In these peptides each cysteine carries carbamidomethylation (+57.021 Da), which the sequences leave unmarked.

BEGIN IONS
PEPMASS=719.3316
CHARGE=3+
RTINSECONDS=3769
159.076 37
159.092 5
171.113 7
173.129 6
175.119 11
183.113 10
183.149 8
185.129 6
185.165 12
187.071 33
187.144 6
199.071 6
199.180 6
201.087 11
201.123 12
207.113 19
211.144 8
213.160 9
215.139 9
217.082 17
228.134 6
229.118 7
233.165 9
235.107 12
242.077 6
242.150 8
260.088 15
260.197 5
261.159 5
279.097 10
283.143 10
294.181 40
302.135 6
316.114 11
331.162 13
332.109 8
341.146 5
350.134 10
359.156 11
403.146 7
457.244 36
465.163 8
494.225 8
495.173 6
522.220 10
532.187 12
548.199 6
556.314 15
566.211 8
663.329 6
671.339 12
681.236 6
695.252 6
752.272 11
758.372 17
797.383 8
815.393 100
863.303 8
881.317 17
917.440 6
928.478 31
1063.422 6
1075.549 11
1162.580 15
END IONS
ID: DAYDTDAELSFLGSDVYFK (firm)
Calculated mass: 2154.9633 Da
Precursor error: +4.5 ppm
Intensity explained: 77%
Bond coverage: 16 of 18
Protein: 6-phosphogluconate dehydrogenase, decarboxylating (gnd, B6ERV5)
Protein's organism: Aliivibrio salmonicida
Order not fixed by the main ion series: D1-A2, F18-K19
Assignments: a2 = 159.08, internal-LG = 171.11, internal-LS-CO = 173.13, internal-LS-H2O = 183.11, b2 = 187.07, internal-DT-H2O = 199.07, internal-AE = 201.09, internal-LS = 201.12, internal-AY-CO = 207.11, internal-DT = 217.08, internal-FL-CO = 233.17, internal-AY = 235.11, internal-GSD-H2O = 242.08, internal-GSD = 260.09, internal-FL = 261.16, internal-YD = 279.10, y2 = 294.18, internal-SDV = 302.14, internal-DAE = 316.11, internal-DTD = 332.11, b3 = 350.13, internal-GSDV = 359.16, internal-DTDA = 403.15, y3 = 457.24, b4 = 465.16, internal-YDTD = 495.17, b5-H2O = 548.20, y4 = 556.31, b5 = 566.21, y5 = 671.34, b6 = 681.24, b7 = 752.27, y6 = 758.37, y7-H2O = 797.38, y7 = 815.39, b8-H2O = 863.30, b8 = 881.32, y8 = 928.48, b10-H2O = 1063.42, y9 = 1075.55, y10 = 1162.58

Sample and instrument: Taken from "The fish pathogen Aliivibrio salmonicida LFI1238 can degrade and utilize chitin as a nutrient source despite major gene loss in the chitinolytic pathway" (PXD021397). organism=Aliivibrio salmonicida LFI1238. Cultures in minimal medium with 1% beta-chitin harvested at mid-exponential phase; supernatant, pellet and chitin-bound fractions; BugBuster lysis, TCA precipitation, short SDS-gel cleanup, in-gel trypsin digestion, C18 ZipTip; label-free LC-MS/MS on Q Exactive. Digested with trypsin. The fragmentation method was HCD, and the measurements were made on Q Exactive.